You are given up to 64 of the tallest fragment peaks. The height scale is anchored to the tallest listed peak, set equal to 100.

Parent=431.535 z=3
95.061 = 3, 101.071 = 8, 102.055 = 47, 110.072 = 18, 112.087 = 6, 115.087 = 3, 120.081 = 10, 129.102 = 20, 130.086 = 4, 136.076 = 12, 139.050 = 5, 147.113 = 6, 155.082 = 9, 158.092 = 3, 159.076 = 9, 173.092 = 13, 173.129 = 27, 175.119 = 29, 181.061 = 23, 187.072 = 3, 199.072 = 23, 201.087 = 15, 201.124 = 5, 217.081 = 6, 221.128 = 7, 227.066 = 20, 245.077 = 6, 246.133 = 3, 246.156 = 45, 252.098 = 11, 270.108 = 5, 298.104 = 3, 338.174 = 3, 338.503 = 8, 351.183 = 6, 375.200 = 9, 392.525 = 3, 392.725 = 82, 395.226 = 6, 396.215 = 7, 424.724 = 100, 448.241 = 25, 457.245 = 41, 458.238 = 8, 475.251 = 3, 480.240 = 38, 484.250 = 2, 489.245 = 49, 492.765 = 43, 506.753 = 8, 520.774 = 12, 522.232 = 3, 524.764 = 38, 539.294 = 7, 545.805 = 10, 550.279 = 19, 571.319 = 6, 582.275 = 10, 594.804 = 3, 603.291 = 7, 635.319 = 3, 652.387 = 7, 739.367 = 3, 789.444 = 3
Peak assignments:
  175.119 y1+
  246.156 y2+
  375.200 y3+
  522.232 y4+
  635.319 y5+
  396.215 y6++
  424.724 y7++
  489.245 y8++
  524.764 y9++
  582.275 y10++
  245.077 b2+
  158.092 y1-NH3+
  458.238 y4-CH4SO+
  571.319 y5-CH4SO+
  392.725 y7-CH4SO++
  457.245 y8-CH4SO++
  480.240 y8-H2O++
  492.765 y9-CH4SO++
  550.279 y10-CH4SO++
  227.066 b2-H2O+
  298.104 b3-H2O+
  102.055 a1+
  217.081 a2+
  159.076 DA-CO internal
  173.092 AE-CO internal
  187.072 DA internal
  201.087 AE internal
  112.087 imm. R-NH3
Proposed peptide: EDAEGRLM[Oxidation]EAR - near certain
Modifications: oxidation on M8
Monoisotopic mass: 1291.5827 Da
Backbone bonds with an ion: 10 of 10
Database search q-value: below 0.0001
Observed mass: 1291.583 Da
Residues the ladder does not order: none

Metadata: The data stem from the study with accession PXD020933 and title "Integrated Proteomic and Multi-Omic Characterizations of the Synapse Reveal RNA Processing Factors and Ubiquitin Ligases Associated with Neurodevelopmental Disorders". Species in the dataset: Homo sapiens and Mus musculus. Sample details: strain: hiPSC-derived induced neurons; material: induced neurons; time: 3 weeks; extract: postsynaptic density fraction. The proteins were cleaved with trypsin. MS2 spectra: HCD, acquired on Q Exactive.